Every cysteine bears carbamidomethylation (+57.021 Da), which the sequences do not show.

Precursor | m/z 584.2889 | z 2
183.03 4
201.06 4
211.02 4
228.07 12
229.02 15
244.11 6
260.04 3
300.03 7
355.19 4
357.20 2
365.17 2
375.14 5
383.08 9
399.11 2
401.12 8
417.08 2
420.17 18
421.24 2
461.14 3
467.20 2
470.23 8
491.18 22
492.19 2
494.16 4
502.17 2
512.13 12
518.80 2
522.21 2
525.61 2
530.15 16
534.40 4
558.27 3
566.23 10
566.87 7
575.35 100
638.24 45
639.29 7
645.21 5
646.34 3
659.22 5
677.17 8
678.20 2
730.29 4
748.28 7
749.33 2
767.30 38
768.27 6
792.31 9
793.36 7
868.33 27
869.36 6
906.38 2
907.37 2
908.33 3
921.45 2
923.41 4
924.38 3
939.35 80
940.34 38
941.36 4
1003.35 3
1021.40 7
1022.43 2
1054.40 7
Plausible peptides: {"LDATEFACLK": "very high"}
PTMs: only the fixed ones
Molecular formula: C51H82N12O17S
Measured neutral mass: 1166.563 Da
Fragment ions:
* 201.06 = a2
* 211.02 = b2-H2O
* 229.02 = b2
* 260.04 = y2
* 300.03 = b3
* 383.08 = b4-H2O
* 401.12 = b4
* 420.17 = y3
* 421.24 = y3 isotope
* 470.23 = y8^2
* 491.18 = y4
* 492.19 = y4 isotope
* 512.13 = b5-H2O
* 530.15 = b5
* 575.35 = precursor-H2O^2
* 638.24 = y5
* 639.29 = y5 isotope
* 659.22 = b6-H2O
* 677.17 = b6
* 678.20 = b6 isotope
* 730.29 = b7-H2O
* 748.28 = b7
* 767.30 = y6
* 768.27 = y6 isotope
* 868.33 = y7
* 869.36 = y7 isotope
* 908.33 = b8
* 939.35 = y8
* 940.34 = y8 isotope
* 1003.35 = b9-H2O
* 1021.40 = b9
* 1022.43 = b9 isotope
* 1054.40 = y9

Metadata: Sample conditions: run type: standard; material: synthetic tryptic peptide pool. The mass spectrometer used was Orbitrap Fusion ETD, with CID as the fragmentation method. Fragment tolerance: 0.5 m/z. Sample: chemically synthesised peptides.